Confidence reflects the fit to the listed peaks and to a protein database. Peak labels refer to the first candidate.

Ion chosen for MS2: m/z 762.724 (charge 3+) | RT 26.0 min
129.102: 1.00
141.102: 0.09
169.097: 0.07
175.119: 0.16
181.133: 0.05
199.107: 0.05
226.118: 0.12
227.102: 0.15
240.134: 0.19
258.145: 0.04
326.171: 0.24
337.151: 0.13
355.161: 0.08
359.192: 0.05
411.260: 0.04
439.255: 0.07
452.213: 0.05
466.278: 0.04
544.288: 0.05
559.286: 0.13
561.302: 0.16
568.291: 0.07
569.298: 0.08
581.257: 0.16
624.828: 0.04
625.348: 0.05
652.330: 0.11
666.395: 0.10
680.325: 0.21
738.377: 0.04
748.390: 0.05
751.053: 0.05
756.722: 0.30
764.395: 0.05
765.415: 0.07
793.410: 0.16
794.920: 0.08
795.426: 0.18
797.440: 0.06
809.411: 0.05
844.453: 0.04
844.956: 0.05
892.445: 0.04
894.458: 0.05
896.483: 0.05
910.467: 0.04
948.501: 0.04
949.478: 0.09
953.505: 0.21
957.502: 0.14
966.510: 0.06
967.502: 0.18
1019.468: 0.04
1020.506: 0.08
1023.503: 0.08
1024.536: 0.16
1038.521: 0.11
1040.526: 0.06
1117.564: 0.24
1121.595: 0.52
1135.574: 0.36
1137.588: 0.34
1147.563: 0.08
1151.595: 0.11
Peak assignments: 896.483: y9, 1147.563: b9, 652.330: b10²⁺, 129.102: y1-H2O, 765.415: y8-H2O, 966.510: y10-NH3, 561.302: y11-H2O²⁺, 756.722: p-H2O³⁺
Rank 1: YFGRPHQNFRSIHIAGSNGK
Conf.: long shot, 25%
Not ruled out: ENSHIPLTMYGIAK[Carboxymethyl]AAAVDAR, long shot, 5%
The fragments do not clearly separate these candidates.

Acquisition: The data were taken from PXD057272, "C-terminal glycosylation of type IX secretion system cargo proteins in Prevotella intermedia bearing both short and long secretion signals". Origin (species): Prevotella intermedia ATCC 25611 = DSM 20706. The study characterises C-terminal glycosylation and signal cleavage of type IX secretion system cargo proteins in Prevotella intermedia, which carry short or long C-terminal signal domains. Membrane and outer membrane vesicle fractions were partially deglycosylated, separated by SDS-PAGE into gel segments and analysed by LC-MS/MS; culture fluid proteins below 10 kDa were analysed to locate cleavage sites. The protein sample was treated with trypsin for digestion. The instrument used was Orbitrap Fusion Lumos.